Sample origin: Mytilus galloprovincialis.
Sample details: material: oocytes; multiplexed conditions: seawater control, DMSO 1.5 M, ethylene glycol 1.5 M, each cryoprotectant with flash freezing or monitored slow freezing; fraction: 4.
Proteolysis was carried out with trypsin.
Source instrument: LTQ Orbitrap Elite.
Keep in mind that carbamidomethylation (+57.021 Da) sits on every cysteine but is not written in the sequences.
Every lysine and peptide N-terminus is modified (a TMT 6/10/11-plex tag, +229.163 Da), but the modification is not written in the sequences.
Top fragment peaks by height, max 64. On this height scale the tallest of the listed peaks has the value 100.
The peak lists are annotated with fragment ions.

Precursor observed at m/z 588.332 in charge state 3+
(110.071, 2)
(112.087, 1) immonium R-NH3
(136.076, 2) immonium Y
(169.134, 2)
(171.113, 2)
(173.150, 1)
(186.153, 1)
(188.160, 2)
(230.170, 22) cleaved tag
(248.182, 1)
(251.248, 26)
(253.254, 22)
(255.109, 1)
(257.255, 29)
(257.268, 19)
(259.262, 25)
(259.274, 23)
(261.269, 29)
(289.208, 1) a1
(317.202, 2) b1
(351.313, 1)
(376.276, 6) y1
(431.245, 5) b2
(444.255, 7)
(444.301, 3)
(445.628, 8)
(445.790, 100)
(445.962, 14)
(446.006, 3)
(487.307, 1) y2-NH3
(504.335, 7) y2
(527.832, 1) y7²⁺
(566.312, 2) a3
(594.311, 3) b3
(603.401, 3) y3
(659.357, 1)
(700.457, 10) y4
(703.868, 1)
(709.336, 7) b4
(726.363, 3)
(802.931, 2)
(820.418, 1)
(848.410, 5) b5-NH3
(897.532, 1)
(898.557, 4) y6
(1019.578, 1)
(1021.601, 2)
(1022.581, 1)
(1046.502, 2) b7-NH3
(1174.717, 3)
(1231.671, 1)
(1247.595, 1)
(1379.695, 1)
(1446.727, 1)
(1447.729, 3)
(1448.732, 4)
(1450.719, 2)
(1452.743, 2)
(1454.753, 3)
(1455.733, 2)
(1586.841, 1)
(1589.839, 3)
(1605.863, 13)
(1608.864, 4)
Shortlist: {"SNYDRPTPVQK": 0.90}
Mods: only the fixed ones | Formula: C72[13C]8H129N19[15N]2O23